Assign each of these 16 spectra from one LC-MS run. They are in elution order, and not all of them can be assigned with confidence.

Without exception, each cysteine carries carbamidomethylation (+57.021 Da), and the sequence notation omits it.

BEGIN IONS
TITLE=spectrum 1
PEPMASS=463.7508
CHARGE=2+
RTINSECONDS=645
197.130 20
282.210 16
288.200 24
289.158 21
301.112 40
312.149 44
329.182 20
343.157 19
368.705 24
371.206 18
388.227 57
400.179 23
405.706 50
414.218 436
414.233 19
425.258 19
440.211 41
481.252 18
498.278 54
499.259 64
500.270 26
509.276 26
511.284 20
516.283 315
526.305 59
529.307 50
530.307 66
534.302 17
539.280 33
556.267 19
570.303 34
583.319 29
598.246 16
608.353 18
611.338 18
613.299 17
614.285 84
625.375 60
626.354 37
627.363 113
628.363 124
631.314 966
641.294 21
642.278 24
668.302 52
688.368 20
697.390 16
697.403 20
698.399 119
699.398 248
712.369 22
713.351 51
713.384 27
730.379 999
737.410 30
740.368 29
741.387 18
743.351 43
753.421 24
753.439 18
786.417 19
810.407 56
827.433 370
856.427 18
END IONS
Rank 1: VPVDQVNR
Confidence: secure
Peaks accounted for: y6 (730.379), y5 (631.314), y7++ (414.218), y7 (827.433), y4 (516.283), y5-NH3 (614.285), y4-NH3 (499.259), y3 (388.227), y7-NH3 (810.407), y4-H2O (498.278), y6-NH3 (713.351), y7-NH3++ (405.706), internal PVDQ (440.211), b5 (539.280), y6-H2O (712.369), y2 (289.158), a5 (511.284), b2 (197.130), internal VDQ (343.157), y3-NH3 (371.206), y5-H2O (613.299)

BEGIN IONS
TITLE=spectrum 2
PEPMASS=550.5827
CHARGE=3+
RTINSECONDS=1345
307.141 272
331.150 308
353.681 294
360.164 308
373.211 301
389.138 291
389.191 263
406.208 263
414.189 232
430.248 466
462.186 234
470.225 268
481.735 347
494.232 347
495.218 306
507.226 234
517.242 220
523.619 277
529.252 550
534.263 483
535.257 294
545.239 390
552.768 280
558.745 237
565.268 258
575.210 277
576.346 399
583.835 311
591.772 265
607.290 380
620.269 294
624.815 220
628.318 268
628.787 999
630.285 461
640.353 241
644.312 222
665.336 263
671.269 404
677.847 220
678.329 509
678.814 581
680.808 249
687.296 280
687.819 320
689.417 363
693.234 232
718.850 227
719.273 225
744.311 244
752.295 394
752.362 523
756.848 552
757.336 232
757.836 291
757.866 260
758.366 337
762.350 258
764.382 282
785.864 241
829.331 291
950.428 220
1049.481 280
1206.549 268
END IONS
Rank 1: M(+15.99)FVNNEHDLQVCK
Confidence: probable
Peaks accounted for: y10++ (628.787), precursor-CH4SO+++ (529.252), y11++ (678.329), y4 (534.263), y10-NH3++ (620.269), y2 (307.141), y3-NH3 (389.191), y3 (406.208), b9++ (558.745), y4-NH3 (517.242)

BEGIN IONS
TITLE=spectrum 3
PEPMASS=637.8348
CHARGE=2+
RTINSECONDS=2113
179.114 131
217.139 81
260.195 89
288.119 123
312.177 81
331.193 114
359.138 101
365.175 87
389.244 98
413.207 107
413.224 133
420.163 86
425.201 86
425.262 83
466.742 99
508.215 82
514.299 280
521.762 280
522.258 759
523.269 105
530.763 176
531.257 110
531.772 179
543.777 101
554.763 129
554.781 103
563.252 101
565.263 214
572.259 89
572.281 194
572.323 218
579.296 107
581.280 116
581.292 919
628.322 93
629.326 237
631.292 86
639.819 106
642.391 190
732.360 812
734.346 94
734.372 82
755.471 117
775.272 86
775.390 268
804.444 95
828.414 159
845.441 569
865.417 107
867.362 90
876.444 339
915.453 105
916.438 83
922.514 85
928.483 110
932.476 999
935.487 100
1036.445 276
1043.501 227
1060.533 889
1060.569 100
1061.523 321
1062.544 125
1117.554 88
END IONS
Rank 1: ITQSLCFIHR
Confidence: secure
Peaks accounted for: y7 (932.476), y9++ (581.292), y8 (1060.533), y5 (732.360), y8-NH3++ (522.258), y6 (845.441), y8-H2O++ (521.762), precursor-NH3++ (629.326), y8-NH3 (1043.501), y4 (572.323), y9-H2O++ (572.281), y8++ (530.763), y6-NH3 (828.414), b4-NH3 (413.207), y7-NH3 (915.453), y7++ (466.742), y3 (425.262), y2 (312.177)

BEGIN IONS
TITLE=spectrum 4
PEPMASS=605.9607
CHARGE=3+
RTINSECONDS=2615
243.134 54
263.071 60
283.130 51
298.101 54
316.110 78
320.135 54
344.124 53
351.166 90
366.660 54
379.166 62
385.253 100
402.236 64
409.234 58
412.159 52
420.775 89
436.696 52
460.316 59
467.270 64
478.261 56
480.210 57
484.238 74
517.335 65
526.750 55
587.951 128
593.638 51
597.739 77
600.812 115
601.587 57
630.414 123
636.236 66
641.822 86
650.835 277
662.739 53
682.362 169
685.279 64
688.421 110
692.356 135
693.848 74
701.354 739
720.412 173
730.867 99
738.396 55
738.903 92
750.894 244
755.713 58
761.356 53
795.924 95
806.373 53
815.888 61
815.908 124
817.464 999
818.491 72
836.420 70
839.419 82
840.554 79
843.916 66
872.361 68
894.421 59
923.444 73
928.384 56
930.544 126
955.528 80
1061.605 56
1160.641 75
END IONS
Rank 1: EGEVTTMNHEDLSLLK
Confidence: probable
Peaks accounted for: y7 (817.464), y12++ (701.354), y11++ (650.835), y13++ (750.894), y12-H2O++ (692.356), y6 (688.421), y11-H2O++ (641.822), b3 (316.110), y15++ (843.916), y4 (460.316), y7++ (409.234), b3-H2O (298.101)

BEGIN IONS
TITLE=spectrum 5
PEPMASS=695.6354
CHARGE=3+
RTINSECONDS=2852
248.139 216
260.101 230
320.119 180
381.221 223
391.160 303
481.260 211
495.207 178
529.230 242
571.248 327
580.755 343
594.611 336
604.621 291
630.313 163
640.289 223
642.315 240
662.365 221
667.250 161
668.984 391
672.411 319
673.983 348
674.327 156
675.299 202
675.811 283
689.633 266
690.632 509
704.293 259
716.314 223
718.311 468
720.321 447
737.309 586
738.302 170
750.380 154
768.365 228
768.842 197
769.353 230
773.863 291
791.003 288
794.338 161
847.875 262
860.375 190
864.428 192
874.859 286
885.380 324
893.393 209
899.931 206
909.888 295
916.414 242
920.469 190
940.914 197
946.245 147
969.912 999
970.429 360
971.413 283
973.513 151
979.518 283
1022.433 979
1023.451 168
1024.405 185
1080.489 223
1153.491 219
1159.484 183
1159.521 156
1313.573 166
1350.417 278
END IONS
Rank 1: FGDACVYLHGEVCEICR
Confidence: probable
Peaks accounted for: y8 (1022.433), y5 (737.309), y9-H2O++ (571.248), b4 (391.160), precursor-H2O+++ (689.633), y13++ (847.875), y15++ (940.914), y9 (1159.484), b3 (320.119)

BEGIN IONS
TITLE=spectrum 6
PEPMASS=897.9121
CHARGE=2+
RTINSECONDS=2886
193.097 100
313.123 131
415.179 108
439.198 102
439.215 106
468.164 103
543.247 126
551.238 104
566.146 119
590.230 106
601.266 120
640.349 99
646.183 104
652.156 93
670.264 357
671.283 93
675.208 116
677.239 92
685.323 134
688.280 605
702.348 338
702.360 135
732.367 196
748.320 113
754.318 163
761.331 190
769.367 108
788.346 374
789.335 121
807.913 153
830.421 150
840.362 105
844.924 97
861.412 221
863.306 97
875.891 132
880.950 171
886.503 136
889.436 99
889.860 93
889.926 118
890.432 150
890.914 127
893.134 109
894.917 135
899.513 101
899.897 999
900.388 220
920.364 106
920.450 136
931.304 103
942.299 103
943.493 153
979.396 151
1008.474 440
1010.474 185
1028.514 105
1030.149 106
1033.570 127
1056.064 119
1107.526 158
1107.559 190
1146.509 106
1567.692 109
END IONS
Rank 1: DSEENIVFEDNLQSR
Confidence: probable
Peaks accounted for: b6 (688.280), y8 (1008.474), b6-H2O (670.264), y7 (861.412), y6 (732.367), y9 (1107.559)

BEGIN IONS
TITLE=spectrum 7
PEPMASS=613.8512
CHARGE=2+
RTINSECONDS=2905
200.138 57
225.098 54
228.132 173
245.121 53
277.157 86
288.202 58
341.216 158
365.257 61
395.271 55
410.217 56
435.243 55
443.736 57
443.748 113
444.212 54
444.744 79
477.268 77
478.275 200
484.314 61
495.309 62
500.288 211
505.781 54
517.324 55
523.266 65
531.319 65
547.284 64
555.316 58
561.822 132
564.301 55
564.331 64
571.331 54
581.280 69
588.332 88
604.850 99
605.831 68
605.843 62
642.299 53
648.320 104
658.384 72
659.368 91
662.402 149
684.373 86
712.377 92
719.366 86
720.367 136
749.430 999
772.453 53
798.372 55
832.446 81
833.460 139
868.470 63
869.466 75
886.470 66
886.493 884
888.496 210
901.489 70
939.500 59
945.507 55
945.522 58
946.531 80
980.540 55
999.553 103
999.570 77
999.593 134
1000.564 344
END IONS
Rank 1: NILHSFVQLR
Confidence: secure
Peaks accounted for: y6 (749.430), y7 (886.493), y8++ (500.288), b4 (478.275), b2 (228.132), b3 (341.216), y5 (662.402), y7++ (443.748), precursor-H2O++ (604.850), b6 (712.377), y8 (999.570), y7-NH3 (869.466), y7-H2O (868.470), b8 (939.500), y2 (288.202), a2 (200.138), internal HS (225.098)

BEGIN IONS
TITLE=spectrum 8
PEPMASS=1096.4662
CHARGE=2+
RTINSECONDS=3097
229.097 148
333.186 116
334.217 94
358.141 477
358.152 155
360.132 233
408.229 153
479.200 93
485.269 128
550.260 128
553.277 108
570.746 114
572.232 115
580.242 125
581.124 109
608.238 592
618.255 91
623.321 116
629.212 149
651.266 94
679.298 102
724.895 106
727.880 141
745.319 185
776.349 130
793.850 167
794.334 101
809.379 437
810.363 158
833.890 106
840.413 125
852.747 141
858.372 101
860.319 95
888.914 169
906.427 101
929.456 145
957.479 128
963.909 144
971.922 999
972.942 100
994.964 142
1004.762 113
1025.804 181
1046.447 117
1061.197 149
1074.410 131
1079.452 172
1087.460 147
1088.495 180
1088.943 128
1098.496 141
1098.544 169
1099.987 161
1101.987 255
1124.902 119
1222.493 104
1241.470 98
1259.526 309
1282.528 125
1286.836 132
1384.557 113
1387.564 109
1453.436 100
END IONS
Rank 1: SYPMEPMVNGGGYPYESASR
Confidence: uncertain
Peaks accounted for: b5 (608.238), y7 (809.379), precursor-H2O++ (1087.460), a5 (580.242), y3 (333.186), b4 (479.200)

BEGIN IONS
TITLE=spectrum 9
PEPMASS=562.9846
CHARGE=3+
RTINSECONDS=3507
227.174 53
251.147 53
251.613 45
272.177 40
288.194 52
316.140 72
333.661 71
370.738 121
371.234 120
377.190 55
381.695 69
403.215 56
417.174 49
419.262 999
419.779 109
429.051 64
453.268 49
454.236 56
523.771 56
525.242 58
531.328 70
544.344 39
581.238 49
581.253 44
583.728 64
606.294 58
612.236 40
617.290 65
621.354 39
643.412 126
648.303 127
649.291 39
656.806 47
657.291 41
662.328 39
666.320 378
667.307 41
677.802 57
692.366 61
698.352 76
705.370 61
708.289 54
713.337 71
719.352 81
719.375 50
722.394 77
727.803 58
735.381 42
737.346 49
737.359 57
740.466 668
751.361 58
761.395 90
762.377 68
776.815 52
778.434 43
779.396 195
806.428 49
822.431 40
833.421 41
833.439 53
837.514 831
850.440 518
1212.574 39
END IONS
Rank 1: LHQEGTLAPPILELR
Confidence: probable
Peaks accounted for: y7++ (419.262), y7 (837.514), y6 (740.466), b8 (850.440), b6 (666.320), b7 (779.396), b6-H2O (648.303), y5 (643.412), y6++ (370.738), b7-H2O (761.395), b6++ (333.661), b7-NH3++ (381.695), b7-NH3 (762.377), b2 (251.147), internal IL (227.174), internal PILE (453.268), y14-H2O++ (778.434), b8-NH3 (833.421), b6-NH3 (649.291)

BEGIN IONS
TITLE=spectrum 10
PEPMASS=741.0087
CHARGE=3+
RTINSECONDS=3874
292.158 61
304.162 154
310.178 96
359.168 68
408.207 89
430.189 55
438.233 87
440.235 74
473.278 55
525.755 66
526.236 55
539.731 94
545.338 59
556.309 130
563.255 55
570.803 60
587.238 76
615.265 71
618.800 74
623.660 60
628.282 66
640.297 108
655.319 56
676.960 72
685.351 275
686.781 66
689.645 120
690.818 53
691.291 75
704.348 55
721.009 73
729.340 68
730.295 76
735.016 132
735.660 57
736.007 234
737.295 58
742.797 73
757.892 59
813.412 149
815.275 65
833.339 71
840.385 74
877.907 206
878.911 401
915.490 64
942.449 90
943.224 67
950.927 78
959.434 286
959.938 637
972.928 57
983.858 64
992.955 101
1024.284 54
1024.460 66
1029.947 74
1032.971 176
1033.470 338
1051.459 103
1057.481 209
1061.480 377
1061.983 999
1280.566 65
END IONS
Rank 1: VGFYGAHFGDLDEQEFVYK
Confidence: secure
Peaks accounted for: y16++ 13C (959.938), y18++ (1061.480), b10-H2O (1033.470), y16++ (959.434), y5 (685.351), y8 (1057.481), y15++ (877.907), y17++ (1032.971), b3 (304.162), y6 (813.412), precursor-H2O+++ (735.016), y4 (556.309), b12++ (640.297), b10 (1051.459), y2 (310.178), y7 (942.449), y16-NH3++ (950.927), y14-H2O++ (840.385), y17-NH3++ (1024.460), b10++ (526.236)

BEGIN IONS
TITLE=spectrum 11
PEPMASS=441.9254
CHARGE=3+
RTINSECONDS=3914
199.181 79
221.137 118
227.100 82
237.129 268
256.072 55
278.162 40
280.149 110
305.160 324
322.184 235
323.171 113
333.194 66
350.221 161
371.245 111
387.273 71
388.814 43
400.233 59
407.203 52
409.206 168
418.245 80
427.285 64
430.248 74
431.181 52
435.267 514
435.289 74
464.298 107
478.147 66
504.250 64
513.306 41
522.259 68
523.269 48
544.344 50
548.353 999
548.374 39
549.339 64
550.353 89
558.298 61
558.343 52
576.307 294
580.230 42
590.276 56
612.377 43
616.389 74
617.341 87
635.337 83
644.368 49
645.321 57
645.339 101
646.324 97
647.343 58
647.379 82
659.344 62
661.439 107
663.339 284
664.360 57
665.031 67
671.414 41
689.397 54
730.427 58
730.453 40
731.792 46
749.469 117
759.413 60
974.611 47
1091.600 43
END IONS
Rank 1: VHIPESILIFR
Confidence: secure
Peaks accounted for: y4 (548.353), y3 (435.267), y2-NH3 (305.160), b5 (576.307), b6 (663.339), b2 (237.129), y2 (322.184), b6-H2O++ (323.171), y5 (661.439), internal PE (227.100), y3-NH3 (418.245), y7-H2O++ (430.248), internal SILI (427.285), b5-H2O (558.298), y6-H2O (730.453)

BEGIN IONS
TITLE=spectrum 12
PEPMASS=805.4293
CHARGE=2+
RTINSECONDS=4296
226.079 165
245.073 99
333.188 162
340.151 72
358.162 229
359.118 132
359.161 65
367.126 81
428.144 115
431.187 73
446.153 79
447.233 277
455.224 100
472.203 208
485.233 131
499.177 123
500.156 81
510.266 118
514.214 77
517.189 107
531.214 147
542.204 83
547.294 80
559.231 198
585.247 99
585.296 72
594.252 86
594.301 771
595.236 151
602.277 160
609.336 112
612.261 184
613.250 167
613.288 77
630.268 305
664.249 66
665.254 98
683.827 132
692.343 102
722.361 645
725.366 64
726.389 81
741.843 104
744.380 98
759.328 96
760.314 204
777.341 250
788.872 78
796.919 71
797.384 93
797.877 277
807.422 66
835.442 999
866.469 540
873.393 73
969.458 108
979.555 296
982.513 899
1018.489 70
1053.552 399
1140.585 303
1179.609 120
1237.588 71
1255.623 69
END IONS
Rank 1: SATGNSILGSLVFTSR
Confidence: probable
Peaks accounted for: y8 (866.469), y9 (979.555), y4 (510.266), y5 (609.336), b8 (744.380), y14++ (726.389), b7-H2O (613.288), b5 (431.187), precursor-NH3++ (796.919)
Probable second peptide in the scan: LDENSAFLQFNWK (2+), giving y2 (333.188), b3 (358.162), y3 (447.233), b4 (472.203), b5 (559.231), y4 (594.301), b6 (630.268), y5 (722.361), b7 (777.341), y6 (835.442), y7 (982.513), y8 (1053.552), y9 (1140.585)

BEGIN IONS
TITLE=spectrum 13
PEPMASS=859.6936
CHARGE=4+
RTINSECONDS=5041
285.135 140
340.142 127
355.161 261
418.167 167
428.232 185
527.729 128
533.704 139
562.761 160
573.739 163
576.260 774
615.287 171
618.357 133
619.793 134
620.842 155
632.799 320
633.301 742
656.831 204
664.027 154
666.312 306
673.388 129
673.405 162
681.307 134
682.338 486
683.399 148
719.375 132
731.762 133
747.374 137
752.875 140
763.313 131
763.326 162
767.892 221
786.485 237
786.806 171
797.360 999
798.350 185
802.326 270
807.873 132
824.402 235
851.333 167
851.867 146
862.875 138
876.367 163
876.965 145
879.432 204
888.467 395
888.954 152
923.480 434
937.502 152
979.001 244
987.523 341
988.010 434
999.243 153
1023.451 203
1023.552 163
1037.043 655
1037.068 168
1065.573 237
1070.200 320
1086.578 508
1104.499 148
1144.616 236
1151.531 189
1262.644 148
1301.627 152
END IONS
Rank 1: TGIEHGAMPEQIVVQALQCSHYSILWQLVK
Confidence: probable
Peaks accounted for: b8 (797.360), b11++ (576.260), y17++ (1037.043), y18++ (1086.578), b13++ (682.338), y15++ (923.480), y16++ (987.523), b12++ (632.799), b7 (666.312), internal PEQ (355.161), y16-NH3++ (979.001), y6 (786.485), b17-NH3++ (879.432), b10 (1023.451), b11 (1151.531), y5 (673.405)

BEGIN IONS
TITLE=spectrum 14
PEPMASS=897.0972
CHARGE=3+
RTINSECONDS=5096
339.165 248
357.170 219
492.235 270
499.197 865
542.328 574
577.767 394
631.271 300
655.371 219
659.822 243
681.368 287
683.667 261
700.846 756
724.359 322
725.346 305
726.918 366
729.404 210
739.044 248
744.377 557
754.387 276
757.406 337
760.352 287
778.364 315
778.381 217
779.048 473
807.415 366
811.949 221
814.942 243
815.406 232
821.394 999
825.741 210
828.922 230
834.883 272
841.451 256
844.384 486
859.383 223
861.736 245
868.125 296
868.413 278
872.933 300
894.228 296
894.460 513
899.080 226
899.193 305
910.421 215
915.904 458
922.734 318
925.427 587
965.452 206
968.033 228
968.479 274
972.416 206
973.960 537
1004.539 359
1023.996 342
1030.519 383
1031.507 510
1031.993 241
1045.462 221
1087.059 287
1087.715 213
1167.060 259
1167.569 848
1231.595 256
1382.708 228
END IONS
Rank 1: EVQCLICCLLHQMYIADPNIAK
Confidence: probable
Peaks accounted for: b4-H2O (499.197), y12++ (700.846), y5 (542.328), y16++ (973.960), b14-H2O++ (915.904), y17++ (1030.519), y9 (1004.539), y13++ (757.406), y18++ (1087.059), b13-NH3++ (834.883), y19++ (1167.060), b3-H2O (339.165), y12-H2O (1382.708), b3 (357.170), y19+++ (778.381), y16-NH3++ (965.452)

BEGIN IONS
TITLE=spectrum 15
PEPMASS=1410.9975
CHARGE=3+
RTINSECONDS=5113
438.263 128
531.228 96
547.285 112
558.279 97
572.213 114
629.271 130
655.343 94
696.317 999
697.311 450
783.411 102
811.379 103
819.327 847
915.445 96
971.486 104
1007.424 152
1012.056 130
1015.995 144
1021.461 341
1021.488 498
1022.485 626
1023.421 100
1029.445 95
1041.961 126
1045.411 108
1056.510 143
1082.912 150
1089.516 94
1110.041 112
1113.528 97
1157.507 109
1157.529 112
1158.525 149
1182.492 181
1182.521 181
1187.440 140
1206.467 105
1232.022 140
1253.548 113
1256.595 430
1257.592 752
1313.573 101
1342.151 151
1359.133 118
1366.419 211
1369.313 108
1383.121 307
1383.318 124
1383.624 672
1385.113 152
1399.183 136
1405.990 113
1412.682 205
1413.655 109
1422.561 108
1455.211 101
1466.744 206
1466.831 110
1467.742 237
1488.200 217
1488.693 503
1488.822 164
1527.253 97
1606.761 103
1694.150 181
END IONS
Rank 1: CDVTQSQPLGAVPLPPADCVLSTLCLDAACPDLPTYCR
Confidence: uncertain
Peaks accounted for: y5 (696.317), b7 (819.327), y24++ 13C (1383.624), y8 13C (1022.485), y26++ 13C (1488.693), y8 (1021.488), b12 (1256.595), y24++ (1383.121), b14 13C (1467.742), y26++ (1488.200), b14 (1466.744), b11 13C (1158.525), b11 (1157.529)

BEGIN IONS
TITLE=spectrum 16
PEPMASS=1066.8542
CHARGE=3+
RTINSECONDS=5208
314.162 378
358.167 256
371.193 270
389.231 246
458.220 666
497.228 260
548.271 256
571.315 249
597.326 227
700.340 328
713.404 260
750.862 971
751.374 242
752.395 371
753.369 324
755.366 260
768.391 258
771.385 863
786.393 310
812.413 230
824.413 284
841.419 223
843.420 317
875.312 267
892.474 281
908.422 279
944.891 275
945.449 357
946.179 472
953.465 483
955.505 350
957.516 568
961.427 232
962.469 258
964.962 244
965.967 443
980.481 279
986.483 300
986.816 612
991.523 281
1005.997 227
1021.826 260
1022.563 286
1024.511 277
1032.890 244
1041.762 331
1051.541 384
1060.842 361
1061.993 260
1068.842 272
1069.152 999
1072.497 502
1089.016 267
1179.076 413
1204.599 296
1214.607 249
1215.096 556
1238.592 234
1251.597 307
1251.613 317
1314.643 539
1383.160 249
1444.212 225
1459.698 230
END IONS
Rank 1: EIAGSLEAALTDVLEDAPAESPYCLLASHR
Confidence: probable
Peaks accounted for: y13++ (750.862), b8 (771.385), b5 (458.220), y24++ (1314.643), y21++ (1179.076), precursor-H2O+++ (1060.842), b10 (955.505), b7 (700.340), b8-H2O (753.369), y14++ (786.393), b9-H2O (824.413), y16++ (908.422), b4 (371.193), y27+++ (962.469), b6 (571.315), y22++ (1214.607), y17++ (964.962), y18-NH3++ (1005.997)

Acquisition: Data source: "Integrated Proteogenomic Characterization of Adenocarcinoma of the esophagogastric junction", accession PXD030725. Material from Homo sapiens was analysed. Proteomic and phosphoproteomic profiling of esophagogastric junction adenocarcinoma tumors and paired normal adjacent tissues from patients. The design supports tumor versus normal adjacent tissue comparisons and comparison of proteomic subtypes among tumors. The sample: material: esophagogastric junction tissue. The protease used was trypsin. Instrument for these spectra: autoflex.